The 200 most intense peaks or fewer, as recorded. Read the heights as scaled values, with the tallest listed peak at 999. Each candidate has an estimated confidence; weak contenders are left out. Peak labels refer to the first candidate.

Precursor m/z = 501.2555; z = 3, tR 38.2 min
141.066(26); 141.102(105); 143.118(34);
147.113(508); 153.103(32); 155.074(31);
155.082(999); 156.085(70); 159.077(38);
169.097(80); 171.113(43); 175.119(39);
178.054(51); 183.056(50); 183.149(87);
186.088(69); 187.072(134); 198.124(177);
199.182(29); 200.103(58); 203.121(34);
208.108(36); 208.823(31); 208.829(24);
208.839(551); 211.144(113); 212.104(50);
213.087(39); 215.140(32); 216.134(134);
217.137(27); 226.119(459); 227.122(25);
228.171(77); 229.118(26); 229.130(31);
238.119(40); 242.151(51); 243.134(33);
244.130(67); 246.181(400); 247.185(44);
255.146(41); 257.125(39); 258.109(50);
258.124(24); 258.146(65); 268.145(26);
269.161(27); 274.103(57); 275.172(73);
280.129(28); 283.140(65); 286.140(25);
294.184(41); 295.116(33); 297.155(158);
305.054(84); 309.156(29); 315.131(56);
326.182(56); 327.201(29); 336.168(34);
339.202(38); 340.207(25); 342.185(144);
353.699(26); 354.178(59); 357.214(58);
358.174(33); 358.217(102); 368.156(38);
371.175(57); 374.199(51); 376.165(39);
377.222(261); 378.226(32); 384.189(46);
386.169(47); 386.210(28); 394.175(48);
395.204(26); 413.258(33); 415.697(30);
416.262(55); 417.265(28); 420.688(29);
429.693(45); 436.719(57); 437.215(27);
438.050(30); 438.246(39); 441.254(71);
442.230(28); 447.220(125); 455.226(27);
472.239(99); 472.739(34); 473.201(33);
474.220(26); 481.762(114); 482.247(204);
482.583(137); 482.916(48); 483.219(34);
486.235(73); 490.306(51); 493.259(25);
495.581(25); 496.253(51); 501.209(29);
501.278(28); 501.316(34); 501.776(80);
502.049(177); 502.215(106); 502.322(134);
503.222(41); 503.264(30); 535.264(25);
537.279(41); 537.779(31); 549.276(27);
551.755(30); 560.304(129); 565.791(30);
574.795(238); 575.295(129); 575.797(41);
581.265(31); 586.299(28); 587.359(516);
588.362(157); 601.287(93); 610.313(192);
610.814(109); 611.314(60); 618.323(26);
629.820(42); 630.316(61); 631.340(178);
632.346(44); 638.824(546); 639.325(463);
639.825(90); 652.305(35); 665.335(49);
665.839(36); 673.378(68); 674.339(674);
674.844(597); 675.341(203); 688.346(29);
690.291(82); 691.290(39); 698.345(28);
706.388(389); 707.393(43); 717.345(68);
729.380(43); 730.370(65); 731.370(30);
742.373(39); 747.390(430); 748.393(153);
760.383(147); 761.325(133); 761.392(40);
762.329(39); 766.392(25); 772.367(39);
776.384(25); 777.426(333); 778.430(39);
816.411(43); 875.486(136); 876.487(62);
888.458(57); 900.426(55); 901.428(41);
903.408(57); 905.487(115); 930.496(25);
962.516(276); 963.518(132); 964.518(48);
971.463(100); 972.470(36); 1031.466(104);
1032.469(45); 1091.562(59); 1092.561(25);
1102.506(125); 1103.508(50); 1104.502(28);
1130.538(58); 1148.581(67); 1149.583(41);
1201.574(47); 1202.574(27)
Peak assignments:
147.113	y1 +K
246.181	y2 +V
377.222	y3 +M
490.306	y4 +L
587.359	y5 +P
294.184	y5^2
747.390	y6 +C(+57.02)
374.199	y6^2
875.486	y7 +K
438.246	y7^2
962.516	y8 +S
481.762	y8^2
1091.562	y9 +E
1148.581	y10 +G
574.795	y10^2
610.313	y11^2 +A
638.824	y12^2 +G
674.339	y13^2 +A
482.247	y14^3 +P
155.082	b2 +GP
226.119	b3 +A
283.140	b4 +G
354.178	b5 +A
228.171	y2-H2O
730.370	y6-NH3
537.279	y9-H2O^2
565.791	y10-H2O^2
629.820	y12-H2O^2
630.316	y12-NH3^2
665.335	y13-H2O^2
208.108	b3-H2O
336.168	b5-H2O
198.124	a3
255.146	a4
326.182	a5
495.581	parent-NH3^3
141.102	internal-PA-CO
159.077	internal-GE-CO
169.097	internal-PA
183.149	internal-PL-CO
186.088	internal-GAG
187.072	internal-GE
200.103	internal-AGA
211.144	internal-PL
216.134	internal-SK
257.125	internal-AGAG
258.109	internal-AGE
274.103	internal-GES
297.155	internal-PAGA
315.131	internal-GAGE
342.185	internal-PLM
371.175	internal-C(+57.02)PL
376.165	internal-SKC(+57.02)
441.254	internal-PLMV
483.219	internal-PAGAGE
502.215	internal-C(+57.02)PLM
156.085	b2 13C
217.137	internal-SK 13C
227.122	b3 13C
247.185	y2 13C
378.226	y3 13C
482.583	y14^3 13C
482.916	y14^3 13C2
503.222	internal-C(+57.02)PLM 13C
537.779	y9-H2O^2 13C
575.295	y10^2 13C
575.797	y10^2 13C2
588.362	y5 13C
610.814	y11^2 13C
611.314	y11^2 13C2
639.325	y12^2 13C
639.825	y12^2 13C2
665.839	y13-H2O^2 13C
674.844	y13^2 13C
675.341	y13^2 13C2
731.370	y6-NH3 13C
748.393	y6 13C
876.487	y7 13C
963.518	y8 13C
964.518	y8 13C2
1092.561	y9 13C
1149.583	y10 13C
Best hit: GPAGAGESKC(+57.02)PLMVK
Estimated confidence: firm, 99%
Close rivals: none close
Modified residues: carbamidomethylation on C10
Formula: C63H108N18O20S2
Intensity explained: 62%
Cleavages seen: 14 of 14
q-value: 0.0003
Source protein: Transthyretin (Ttr, P07309)
Location: 21-35
Organism: Mus musculus
Precursor neutral mass: 1500.745 Da
Order not fixed by the main ion series: none

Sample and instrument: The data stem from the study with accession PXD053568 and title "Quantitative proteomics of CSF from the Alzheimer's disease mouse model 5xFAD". Taxon: Mus musculus. The study tests how amyloid pathology in the 5xFAD Alzheimer's disease mouse model changes the cerebrospinal fluid proteome, using an improved CSF collection method. CSF from 7-month-old 5xFAD mice and wild-type littermates (n = 5 each) was analysed by label-free LC-MS/MS with both data-dependent and data-independent acquisition. Recorded for this sample: material: cerebrospinal fluid. Peptides were generated by digestion with trypsin. Acquisition details: instrument Q Exactive HF, fragmentation HCD.